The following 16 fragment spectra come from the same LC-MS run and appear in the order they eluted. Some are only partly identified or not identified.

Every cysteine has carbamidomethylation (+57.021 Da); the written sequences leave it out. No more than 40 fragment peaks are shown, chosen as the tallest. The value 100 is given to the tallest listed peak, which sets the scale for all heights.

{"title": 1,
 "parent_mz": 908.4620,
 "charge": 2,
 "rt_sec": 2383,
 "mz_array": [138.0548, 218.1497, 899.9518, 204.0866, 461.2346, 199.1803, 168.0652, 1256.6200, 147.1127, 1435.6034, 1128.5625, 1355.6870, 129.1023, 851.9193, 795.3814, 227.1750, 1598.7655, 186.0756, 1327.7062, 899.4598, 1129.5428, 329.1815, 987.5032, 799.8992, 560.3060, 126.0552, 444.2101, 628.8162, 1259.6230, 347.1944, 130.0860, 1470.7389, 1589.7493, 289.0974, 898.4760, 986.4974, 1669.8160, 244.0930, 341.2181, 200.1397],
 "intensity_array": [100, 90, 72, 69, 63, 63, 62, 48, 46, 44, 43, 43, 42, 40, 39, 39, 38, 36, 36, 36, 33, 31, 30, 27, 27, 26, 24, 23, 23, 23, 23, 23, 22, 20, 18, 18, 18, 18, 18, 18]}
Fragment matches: 129.1023 = y1-H2O, 130.0860 = y1-NH3, 147.1127 = y1, 199.1803 = a2, 200.1397 = y2-H2O, 218.1497 = y2, 227.1750 = b2, 244.0930 = int(NE), 329.1815 = y3-H2O, 341.2181 = b3, 347.1944 = y3, 444.2101 = y4-NH3, 461.2346 = y4, 560.3060 = y5, 628.8162 = b11²⁺, 795.3814 = y14²⁺, 799.8992 = b14²⁺, 851.9193 = y15²⁺, 898.4760 = b8, 899.4598 = precursor-H2O²⁺, 899.9518 = precursor-NH3²⁺, 1128.5625 = b10, 1256.6200 = b11, 1259.6230 = y11, 1355.6870 = b12, 1589.7493 = y14, 1598.7655 = b14, 1669.8160 = b15
Shortlist:
* ILNSEANRTEQVNEAK, probability 0.99
Chemical formula: C74H126N24O29
Calculated mass: 1814.9123 Da
Matched intensity: 67%
Protein match: Band 7 domain-containing protein (DPMN_116482, A0A9D4KNN3)
Position in protein: 222-237
Order taken from the database: S4-E5, A6-R8, T9-E10

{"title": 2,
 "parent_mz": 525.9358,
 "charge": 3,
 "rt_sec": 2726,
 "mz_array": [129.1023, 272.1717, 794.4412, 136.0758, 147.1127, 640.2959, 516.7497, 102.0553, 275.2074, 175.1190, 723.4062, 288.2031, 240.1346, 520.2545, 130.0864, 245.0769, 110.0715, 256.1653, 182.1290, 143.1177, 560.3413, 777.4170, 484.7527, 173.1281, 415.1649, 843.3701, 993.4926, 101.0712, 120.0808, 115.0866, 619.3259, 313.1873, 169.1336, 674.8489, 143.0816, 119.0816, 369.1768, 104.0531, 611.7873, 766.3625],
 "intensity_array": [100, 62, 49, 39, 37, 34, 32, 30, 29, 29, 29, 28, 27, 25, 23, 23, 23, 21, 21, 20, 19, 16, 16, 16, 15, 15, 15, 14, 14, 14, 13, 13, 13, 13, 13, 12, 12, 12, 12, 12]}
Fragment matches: 102.0553 = a1, 104.0531 = Imm-M, 129.1023 = y1-H2O, 130.0864 = y1-NH3, 147.1127 = y1, 240.1346 = b2-H2O, 275.2074 = y2, 369.1768 = b3-H2O, 520.2545 = precursor-NH3³⁺, 777.4170 = y6, 993.4926 = y8
Shortlist:
* EKEPVSEEELMKK, probability 0.90
Chemical formula: C67H114N16O25S
Calculated mass: 1574.7862 Da
Matched intensity: 34%
Protein match: GMP phosphodiesterase delta subunit domain-containing protein (DPMN_013960, A0A9D4N549)
Position in protein: 24-36
Order taken from the database: E1-V5, S6-E7, E8-M11

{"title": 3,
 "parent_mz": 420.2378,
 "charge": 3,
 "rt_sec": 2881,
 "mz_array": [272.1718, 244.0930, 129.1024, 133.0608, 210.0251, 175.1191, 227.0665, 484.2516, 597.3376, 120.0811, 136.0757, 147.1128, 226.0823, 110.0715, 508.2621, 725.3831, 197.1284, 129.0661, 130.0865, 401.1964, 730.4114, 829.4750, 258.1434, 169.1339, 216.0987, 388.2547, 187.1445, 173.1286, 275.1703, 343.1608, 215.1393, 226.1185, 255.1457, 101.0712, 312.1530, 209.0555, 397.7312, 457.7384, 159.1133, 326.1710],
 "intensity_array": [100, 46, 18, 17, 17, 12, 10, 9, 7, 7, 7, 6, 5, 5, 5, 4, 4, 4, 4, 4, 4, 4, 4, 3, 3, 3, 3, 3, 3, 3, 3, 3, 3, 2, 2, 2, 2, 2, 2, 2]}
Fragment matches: 101.0712 = Imm-Q, 129.1024 = y1-H2O, 130.0865 = y1-NH3, 147.1128 = y1, 159.1133 = a2, 258.1434 = y2-NH3, 275.1703 = y2, 388.2547 = y3, 484.2516 = b9-NH3²⁺, 730.4114 = y6, 829.4750 = y7
Shortlist:
* VSDKVDQVLQK, probability 0.90
Chemical formula: C54H95N15O19
Calculated mass: 1257.6929 Da
Matched intensity: 17%
Protein match: peptidylprolyl isomerase (DPMN_150611, A0A9D4FI06)
Position in protein: 512-522
Order taken from the database: V1-K4, D6-V8

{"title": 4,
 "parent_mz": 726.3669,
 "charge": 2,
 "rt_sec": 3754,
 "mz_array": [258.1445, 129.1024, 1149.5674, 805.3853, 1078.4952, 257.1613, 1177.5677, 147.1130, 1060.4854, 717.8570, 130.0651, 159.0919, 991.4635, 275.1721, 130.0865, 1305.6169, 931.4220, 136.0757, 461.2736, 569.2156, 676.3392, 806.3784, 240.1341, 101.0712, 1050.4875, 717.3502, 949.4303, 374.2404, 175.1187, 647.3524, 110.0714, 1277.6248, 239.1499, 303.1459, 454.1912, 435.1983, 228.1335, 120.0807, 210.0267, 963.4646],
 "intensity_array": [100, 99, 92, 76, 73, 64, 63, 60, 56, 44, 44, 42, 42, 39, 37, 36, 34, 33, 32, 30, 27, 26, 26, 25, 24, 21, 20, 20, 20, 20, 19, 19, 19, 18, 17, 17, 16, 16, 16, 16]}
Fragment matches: 101.0712 = Imm-Q, 129.1024 = y1-H2O, 130.0865 = y1-NH3, 136.0757 = Imm-Y, 147.1130 = y1, 159.0919 = Imm-W, 228.1335 = int(VQ), 257.1613 = y2-H2O, 258.1445 = y2-NH3, 275.1721 = y2, 303.1459 = b2-NH3, 374.2404 = y3, 435.1983 = b3, 461.2736 = y4, 647.3524 = y5, 676.3392 = b5, 717.8570 = precursor-NH3²⁺, 805.3853 = b6, 963.4646 = a7, 991.4635 = b7, 1060.4854 = b8-H2O, 1078.4952 = b8, 1149.5674 = a9, 1177.5677 = b9, 1277.6248 = a10, 1305.6169 = b10
Shortlist:
* YRDIQEWSVQK, probability 0.99
Chemical formula: C65H98N18O20
Calculated mass: 1450.7205 Da
Matched intensity: 78%
Order taken from the database: Y1-D3, I4-Q5

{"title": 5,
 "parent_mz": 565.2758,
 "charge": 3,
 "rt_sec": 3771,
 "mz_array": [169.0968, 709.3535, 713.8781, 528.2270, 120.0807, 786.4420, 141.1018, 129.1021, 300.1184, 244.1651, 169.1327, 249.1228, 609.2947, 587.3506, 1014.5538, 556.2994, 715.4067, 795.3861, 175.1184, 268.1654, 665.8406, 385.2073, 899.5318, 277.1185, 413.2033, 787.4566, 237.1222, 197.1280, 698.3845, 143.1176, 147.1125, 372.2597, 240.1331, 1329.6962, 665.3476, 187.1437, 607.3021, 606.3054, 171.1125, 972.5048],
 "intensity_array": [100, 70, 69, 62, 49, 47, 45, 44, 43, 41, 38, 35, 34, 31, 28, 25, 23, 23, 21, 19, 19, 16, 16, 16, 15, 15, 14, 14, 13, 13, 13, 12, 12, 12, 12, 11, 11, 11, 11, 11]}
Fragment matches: 120.0807 = Imm-F, 175.1184 = y1, 249.1228 = a2, 277.1185 = b2, 556.2994 = y4-H2O, 609.2947 = y10²⁺, 665.8406 = y11²⁺, 709.3535 = y12²⁺
Shortlist:
* FESIGLENTEENRR, probability 0.90
Chemical formula: C70H112N22O27
Calculated mass: 1692.8067 Da
Matched intensity: 24%
Protein match: Fructose-bisphosphate aldolase (DPMN_014595, A0A9D4N9G8)
Position in protein: 44-57
Order taken from the database: F1-E2, G5-R13

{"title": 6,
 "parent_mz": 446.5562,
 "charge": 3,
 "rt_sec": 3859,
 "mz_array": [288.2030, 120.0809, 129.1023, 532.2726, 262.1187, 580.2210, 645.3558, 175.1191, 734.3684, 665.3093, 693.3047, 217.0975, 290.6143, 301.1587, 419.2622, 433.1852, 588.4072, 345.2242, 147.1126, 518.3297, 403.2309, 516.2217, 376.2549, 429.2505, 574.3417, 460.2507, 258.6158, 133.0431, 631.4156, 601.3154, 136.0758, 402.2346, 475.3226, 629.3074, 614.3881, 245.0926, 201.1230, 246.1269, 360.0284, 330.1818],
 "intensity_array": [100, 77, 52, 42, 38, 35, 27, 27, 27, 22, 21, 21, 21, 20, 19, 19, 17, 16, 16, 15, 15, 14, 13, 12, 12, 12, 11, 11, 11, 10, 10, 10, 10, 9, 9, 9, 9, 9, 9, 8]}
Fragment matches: 175.1191 = y1, 217.0975 = b3²⁺, 288.2030 = y2, 290.6143 = b4²⁺, 403.2309 = y3, 433.1852 = b3, 516.2217 = b4-CH4SO, 532.2726 = y4, 580.2210 = b4, 629.3074 = b5-CH4SO, 645.3558 = y5, 665.3093 = a5, 693.3047 = b5
Shortlist:
* M[Oxidation]REM[Oxidation]ILEDLR, probability 0.99
Chemical formula: C54H96N16O19S2
Calculated mass: 1336.6479 Da
Matched intensity: 44%
Order taken from the database: M1-E3

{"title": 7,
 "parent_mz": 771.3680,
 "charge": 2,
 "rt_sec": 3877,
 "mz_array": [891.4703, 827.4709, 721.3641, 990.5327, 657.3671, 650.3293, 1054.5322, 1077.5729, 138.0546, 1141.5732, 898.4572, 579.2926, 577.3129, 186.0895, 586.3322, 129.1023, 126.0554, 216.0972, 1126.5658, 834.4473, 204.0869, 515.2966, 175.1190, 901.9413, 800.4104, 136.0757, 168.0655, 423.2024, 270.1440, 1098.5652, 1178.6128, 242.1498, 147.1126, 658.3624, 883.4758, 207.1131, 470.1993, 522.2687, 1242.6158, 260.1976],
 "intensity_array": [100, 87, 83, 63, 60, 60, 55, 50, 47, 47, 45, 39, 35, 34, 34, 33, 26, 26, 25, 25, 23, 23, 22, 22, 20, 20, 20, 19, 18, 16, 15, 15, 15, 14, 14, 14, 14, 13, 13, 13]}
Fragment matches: 136.0757 = Imm-Y, 175.1190 = y1, 186.0895 = b2, 216.0972 = int(NT), 242.1498 = int(GLA), 423.2024 = y3, 470.1993 = b5-H2O, 515.2966 = y5-CH4SO, 522.2687 = y4, 579.2926 = y5, 586.3322 = y6-CH4SO, 650.3293 = y6, 657.3671 = y7-CH4SO, 721.3641 = y7, 827.4709 = y9-CH4SO, 834.4473 = y8, 891.4703 = y9, 990.5327 = y10-CH4SO, 1054.5322 = y10, 1077.5729 = y11-CH4SO, 1141.5732 = y11, 1178.6128 = y12-CH4SO, 1242.6158 = y12
Shortlist:
* ANNTSYGLAAGVM[Oxidation]TR, probability 0.99
Chemical formula: C63H104N20O23S
Calculated mass: 1540.7304 Da
Matched intensity: 70%
Order taken from the database: A1-N2, M13-T14

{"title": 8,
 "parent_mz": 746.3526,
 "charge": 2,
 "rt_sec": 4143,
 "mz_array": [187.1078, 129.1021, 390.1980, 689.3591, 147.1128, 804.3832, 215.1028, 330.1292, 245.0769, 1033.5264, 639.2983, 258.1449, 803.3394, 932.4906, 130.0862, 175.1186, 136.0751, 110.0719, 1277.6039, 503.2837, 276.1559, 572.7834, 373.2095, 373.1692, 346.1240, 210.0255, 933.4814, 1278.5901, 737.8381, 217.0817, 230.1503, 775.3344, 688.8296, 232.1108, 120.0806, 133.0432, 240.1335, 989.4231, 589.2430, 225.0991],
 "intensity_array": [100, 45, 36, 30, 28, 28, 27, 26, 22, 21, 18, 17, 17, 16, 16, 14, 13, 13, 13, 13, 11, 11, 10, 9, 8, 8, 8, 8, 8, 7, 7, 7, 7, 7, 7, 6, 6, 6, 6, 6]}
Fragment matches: 129.1021 = y1-H2O, 130.0862 = y1-NH3, 147.1128 = y1, 187.1078 = a2, 215.1028 = b2, 217.0817 = int(DE-CO), 230.1503 = int(TK), 245.0769 = int(DE), 258.1449 = y2-H2O, 276.1559 = y2, 330.1292 = b3, 346.1240 = int(DET), 373.1692 = y3-NH3, 390.1980 = y3, 503.2837 = y4, 572.7834 = y9-H2O²⁺, 639.2983 = y10²⁺, 688.8296 = y11²⁺, 689.3591 = y5, 737.8381 = precursor-NH3²⁺, 803.3394 = b7, 804.3832 = y6, 932.4906 = y7, 989.4231 = b8, 1033.5264 = y8, 1277.6039 = y10
Shortlist:
* DVDETKDWINEK, probability 0.99
Chemical formula: C64H98N16O25
Calculated mass: 1490.6889 Da
Matched intensity: 82%
Order taken from the database: none

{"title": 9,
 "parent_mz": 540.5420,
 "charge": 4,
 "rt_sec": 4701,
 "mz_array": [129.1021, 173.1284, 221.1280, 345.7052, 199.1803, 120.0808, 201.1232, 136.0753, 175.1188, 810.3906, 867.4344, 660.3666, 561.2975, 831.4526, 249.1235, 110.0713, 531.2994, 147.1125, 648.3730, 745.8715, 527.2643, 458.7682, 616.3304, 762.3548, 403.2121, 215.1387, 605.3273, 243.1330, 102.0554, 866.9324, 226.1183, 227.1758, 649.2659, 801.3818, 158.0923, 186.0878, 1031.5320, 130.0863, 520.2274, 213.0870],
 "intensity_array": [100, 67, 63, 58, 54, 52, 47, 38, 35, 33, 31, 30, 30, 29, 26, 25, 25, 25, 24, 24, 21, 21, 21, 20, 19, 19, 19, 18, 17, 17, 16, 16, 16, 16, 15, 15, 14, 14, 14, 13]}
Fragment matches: 102.0554 = Imm-E, 158.0923 = y1-NH3, 175.1188 = y1, 186.0878 = int(GGA), 199.1803 = a2, 227.1758 = b2, 520.2274 = y5, 649.2659 = y6, 745.8715 = y15²⁺, 762.3548 = y7, 801.3818 = y16-H2O²⁺, 810.3906 = y16²⁺, 866.9324 = y17²⁺, 867.4344 = y17²⁺ isotope
Shortlist:
* ILSLIESGKAEGAKLECGGAR, probability 0.90
Chemical formula: C91H159N27O31S
Calculated mass: 2158.1416 Da
Matched intensity: 28%
Order taken from the database: S3-L4, S7-K14, C17-A20

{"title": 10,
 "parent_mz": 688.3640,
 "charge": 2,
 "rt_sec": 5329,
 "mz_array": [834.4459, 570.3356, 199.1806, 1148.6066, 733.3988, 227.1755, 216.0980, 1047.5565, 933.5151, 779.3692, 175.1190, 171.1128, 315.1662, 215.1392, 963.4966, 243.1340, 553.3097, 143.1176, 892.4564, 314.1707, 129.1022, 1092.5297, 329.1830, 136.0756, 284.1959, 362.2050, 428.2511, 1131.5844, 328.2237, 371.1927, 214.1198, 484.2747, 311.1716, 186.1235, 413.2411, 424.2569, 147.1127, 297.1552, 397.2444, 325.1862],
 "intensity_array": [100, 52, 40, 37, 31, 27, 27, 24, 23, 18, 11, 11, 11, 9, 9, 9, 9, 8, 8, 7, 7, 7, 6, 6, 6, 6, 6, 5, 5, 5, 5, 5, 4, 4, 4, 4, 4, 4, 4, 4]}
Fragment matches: 129.1022 = y1-H2O, 143.1176 = a2, 147.1127 = y1, 171.1128 = b2, 284.1959 = b3, 362.2050 = y3, 413.2411 = b4, 484.2747 = b5, 779.3692 = y7, 892.4564 = y8, 963.4966 = y9, 1092.5297 = y10
Shortlist:
* AVIEALGSCLTNK, probability 0.99
Chemical formula: C58H102N16O20S
Calculated mass: 1374.7177 Da
Matched intensity: 16%
Protein match: Serine hydroxymethyltransferase (DPMN_127942, A0A9D4JZN4)
Position in protein: 62-74
Order taken from the database: A1-V2, G7-L10, T11-N12

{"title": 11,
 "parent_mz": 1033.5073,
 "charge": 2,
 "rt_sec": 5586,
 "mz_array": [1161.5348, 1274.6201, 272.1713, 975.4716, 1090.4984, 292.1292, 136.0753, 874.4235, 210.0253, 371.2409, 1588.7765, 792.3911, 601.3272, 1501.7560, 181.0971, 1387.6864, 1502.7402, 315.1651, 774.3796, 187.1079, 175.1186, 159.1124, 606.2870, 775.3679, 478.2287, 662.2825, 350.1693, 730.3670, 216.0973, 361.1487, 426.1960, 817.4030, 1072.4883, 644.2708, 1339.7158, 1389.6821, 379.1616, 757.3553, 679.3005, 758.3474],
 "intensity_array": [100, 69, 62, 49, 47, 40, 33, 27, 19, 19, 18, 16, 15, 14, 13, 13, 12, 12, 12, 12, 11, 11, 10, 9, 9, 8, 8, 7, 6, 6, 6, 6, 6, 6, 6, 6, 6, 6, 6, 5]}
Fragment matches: 136.0753 = Imm-Y, 159.1124 = a2, 175.1186 = y1, 187.1079 = b2, 216.0973 = int(QS), 272.1713 = y2, 292.1292 = int(YQ), 315.1651 = int(SNL), 350.1693 = b3, 361.1487 = int(YQS-H2O), 371.2409 = y3, 379.1616 = int(YQS), 478.2287 = b4, 601.3272 = y5, 662.2825 = b6-NH3, 679.3005 = b6, 730.3670 = y6, 774.3796 = b7-H2O, 792.3911 = b7, 817.4030 = y7, 874.4235 = y8, 975.4716 = y9, 1072.4883 = y10-H2O, 1090.4984 = y10, 1161.5348 = y11, 1274.6201 = y12, 1501.7560 = y14, 1588.7765 = y15
Shortlist:
* SVYQSNLLADTGSETEVPR, probability 0.99
Chemical formula: C87H140N24O34
Calculated mass: 2064.9964 Da
Matched intensity: 85%
Protein match: Uncharacterized protein (DPMN_136341, A0A9D4JGM1)
Position in protein: 35-53
Order taken from the database: S1-V2, T15-E16

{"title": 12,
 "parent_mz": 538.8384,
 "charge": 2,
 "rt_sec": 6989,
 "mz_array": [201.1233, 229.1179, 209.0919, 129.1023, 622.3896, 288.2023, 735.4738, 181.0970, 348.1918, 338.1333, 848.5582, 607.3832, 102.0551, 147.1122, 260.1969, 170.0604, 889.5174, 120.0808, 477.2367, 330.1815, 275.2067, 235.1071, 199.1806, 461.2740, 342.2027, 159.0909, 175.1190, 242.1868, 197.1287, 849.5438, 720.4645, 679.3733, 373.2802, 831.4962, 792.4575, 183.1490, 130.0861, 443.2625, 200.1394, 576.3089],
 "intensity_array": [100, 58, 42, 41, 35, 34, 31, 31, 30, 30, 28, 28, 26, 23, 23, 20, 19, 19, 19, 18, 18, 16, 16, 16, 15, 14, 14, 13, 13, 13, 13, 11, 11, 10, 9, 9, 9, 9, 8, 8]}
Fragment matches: 120.0808 = Imm-F, 129.1023 = y1-H2O, 130.0861 = y1-NH3, 147.1122 = y1, 201.1233 = a2, 229.1179 = b2, 275.2067 = y2, 330.1815 = int(LSF-H2O), 342.2027 = b3, 348.1918 = int(LSF), 461.2740 = int(LLSF), 622.3896 = y5, 735.4738 = y6, 848.5582 = y7
Shortlist:
* DLLLSFLKK, probability 0.99
Chemical formula: C52H89N11O13
Calculated mass: 1075.6641 Da
Matched intensity: 49%
Order taken from the database: D1-L2, S5-L7

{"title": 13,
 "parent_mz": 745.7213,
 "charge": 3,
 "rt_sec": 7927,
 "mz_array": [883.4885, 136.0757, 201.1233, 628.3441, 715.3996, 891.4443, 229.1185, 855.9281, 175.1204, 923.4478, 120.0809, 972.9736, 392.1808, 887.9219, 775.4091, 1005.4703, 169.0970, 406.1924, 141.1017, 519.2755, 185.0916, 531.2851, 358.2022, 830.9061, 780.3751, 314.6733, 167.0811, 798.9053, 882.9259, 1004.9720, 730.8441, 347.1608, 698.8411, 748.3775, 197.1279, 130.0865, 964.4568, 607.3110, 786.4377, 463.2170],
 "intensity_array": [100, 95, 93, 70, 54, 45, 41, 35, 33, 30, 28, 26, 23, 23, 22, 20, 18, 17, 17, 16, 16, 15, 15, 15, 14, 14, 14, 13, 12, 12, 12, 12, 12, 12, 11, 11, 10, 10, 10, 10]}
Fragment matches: 120.0809 = Imm-F, 130.0865 = y1-NH3, 136.0757 = Imm-Y, 185.0916 = b2-H2O, 358.2022 = y7²⁺, 406.1924 = y4, 463.2170 = int(FLDS), 519.2755 = y5, 607.3110 = b6, 715.3996 = y7, 786.4377 = y8, 883.4885 = y9
Shortlist:
* TTAGYIFLDSPSVPAPVISGDK, probability 0.90
Chemical formula: C102H159N23O33
Calculated mass: 2234.1471 Da
Matched intensity: 36%
Protein match: MICOS complex subunit MIC60 (DPMN_163049, A0A9D4EQH3)
Position in protein: 143-164
Order taken from the database: T1-I6, F7-V13, P16-V17, S19-K22

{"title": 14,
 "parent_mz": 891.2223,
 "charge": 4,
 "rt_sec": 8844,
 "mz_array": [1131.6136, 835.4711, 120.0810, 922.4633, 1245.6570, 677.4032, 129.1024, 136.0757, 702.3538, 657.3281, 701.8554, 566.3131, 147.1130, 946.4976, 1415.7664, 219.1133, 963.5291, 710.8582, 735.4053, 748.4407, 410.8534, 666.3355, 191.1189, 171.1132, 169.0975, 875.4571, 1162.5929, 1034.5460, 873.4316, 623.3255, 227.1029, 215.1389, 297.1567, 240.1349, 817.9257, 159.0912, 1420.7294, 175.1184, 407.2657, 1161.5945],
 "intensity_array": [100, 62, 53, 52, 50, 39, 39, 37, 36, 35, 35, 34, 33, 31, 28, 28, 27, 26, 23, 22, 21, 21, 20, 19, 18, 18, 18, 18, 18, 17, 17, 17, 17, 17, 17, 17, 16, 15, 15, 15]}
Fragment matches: 120.0810 = Imm-F, 129.1024 = y1-H2O, 147.1130 = y1, 169.0975 = int(PA), 171.1132 = int(GI), 191.1189 = a2, 215.1389 = int(IT), 219.1133 = b2, 240.1349 = int(PAA), 297.1567 = int(PAQ), 407.2657 = y3, 566.3131 = y11²⁺, 623.3255 = y12²⁺, 666.3355 = b13-H2O²⁺, 677.4032 = y6, 701.8554 = b14-H2O²⁺, 702.3538 = b14-NH3²⁺, 710.8582 = b14²⁺, 748.4407 = y7, 835.4711 = y8, 922.4633 = b8, 946.4976 = y9-NH3, 963.5291 = y9, 1131.6136 = y11, 1161.5945 = b11, 1162.5929 = b11 isotope, 1245.6570 = y12, 1415.7664 = y14, 1420.7294 = b14
Shortlist:
* FAAEEFKVPAATSAIITNDGIGINPAQSAGNVFLK, probability 0.90
Chemical formula: C161H253N41O50
Calculated mass: 3560.8515 Da
Matched intensity: 79%
Protein match: Ubiquitin-fold modifier 1 (DPMN_111327, A0A9D4QNW9)
Position in protein: 63-97
Order taken from the database: F1-A2, A3-V8, P9-A11, T12-A14, I15-I21, G22-I23, P25-A26, G30-V32, F33-L34

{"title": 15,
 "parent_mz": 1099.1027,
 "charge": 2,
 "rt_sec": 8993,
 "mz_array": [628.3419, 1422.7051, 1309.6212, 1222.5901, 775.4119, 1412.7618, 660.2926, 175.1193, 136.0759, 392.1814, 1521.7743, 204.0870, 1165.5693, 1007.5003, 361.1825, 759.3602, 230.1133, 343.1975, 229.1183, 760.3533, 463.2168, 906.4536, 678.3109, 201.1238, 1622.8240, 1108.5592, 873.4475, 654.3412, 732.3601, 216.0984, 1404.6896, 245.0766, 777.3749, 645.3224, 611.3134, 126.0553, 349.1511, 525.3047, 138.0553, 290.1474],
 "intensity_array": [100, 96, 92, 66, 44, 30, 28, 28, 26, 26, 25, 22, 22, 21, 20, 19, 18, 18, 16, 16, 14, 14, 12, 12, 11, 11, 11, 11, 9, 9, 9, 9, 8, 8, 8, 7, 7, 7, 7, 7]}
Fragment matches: 230.1133 = b2, 343.1975 = b3, 654.3412 = b6-H2O, 1412.7618 = y13
Shortlist:
* TQLIESIPLDDVNVVLVSDK, probability 0.60
* IDYATEAALTRQYKALLTR, probability 0.15
Probably co-isolated: DLYANTVLSGGTTMFPGIADR (2+, m/z 1100.04): 175.1193 = y1, 229.1183 = b2, 290.1474 = y2, 361.1825 = y3, 392.1814 = b3, 463.2168 = b4, 628.3419 = y6, 678.3109 = b6, 775.4119 = y7, 777.3749 = b7, 906.4536 = y8, 1007.5003 = y9, 1165.5693 = y11, 1222.5901 = y12, 1309.6212 = y13, 1422.7051 = y14, 1521.7743 = y15, 1622.8240 = y16

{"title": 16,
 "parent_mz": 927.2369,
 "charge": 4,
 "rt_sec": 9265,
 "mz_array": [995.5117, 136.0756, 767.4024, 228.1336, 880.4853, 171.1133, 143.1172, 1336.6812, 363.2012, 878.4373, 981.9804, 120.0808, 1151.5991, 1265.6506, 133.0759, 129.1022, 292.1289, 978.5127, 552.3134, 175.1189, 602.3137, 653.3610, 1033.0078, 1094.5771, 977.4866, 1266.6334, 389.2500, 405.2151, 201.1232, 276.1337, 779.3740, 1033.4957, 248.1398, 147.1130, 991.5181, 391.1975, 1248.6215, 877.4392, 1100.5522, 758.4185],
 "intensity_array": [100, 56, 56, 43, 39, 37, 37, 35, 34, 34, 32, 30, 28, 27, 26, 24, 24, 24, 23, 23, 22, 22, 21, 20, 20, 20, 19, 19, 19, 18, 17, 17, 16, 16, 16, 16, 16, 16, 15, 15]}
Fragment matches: 136.0756 = Imm-Y, 143.1172 = a2, 171.1133 = b2, 175.1189 = y1, 228.1336 = b3, 292.1289 = int(AGY), 363.2012 = a4, 389.2500 = y3, 391.1975 = b4, 405.2151 = int(AGYL), 552.3134 = y4, 653.3610 = y5, 767.4024 = y6, 880.4853 = y7, 995.5117 = y8, 1094.5771 = y9, 1151.5991 = y10, 1248.6215 = y11-NH3, 1265.6506 = y11, 1336.6812 = y12
Shortlist:
* VAGYLGEVLDDQRDKLQENLIANGVDLNTYLTR, probability 0.90
Chemical formula: C161H261N45O55
Calculated mass: 3704.9010 Da
Matched intensity: 62%
Protein match: V-type proton ATPase subunit C (DPMN_015319, A0A9D4S624)
Position in protein: 72-104
Order taken from the database: V1-A2, L5-I21, L31-T32

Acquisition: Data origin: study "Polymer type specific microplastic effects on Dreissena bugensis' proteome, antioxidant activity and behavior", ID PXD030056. The sample is from Dreissena rostriformis bugensis. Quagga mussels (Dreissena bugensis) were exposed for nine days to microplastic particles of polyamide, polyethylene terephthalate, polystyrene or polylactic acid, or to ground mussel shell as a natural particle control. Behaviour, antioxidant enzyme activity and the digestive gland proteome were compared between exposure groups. Experimental condition: material: digestive gland. Proteolytic enzyme: trypsin. Analysis was carried out on Q Exactive HF-X.